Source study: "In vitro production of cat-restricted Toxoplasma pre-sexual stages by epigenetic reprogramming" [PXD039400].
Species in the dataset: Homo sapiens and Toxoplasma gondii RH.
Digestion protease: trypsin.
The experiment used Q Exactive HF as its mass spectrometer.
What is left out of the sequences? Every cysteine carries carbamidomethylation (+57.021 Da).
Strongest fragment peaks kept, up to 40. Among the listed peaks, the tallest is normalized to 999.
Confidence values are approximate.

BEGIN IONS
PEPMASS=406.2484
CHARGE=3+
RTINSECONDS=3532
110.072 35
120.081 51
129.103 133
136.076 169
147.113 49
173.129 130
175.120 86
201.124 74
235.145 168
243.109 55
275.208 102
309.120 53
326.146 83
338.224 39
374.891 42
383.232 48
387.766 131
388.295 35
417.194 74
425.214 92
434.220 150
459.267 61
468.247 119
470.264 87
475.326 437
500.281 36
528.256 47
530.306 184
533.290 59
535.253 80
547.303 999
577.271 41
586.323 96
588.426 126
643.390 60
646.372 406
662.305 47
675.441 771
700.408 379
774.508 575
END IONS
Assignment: NQTVVSISLKK 99%
Modifications: none; Elemental formula: C53H97N15O17; Calculated monoisotopic mass: 1215.7187 Da; Bond coverage: 7 of 10; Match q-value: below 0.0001; Order taken from the database: N1-Q2, T3-V4, S6-I7
Annotated peaks: 129.103: y1-H2O; 147.113: y1; 243.109: b2; 275.208: y2; 326.146: b3-H2O; 338.224: y6 2+; 388.295: y3; 425.214: b4-H2O; 475.326: y4; 675.441: y6; 774.508: y7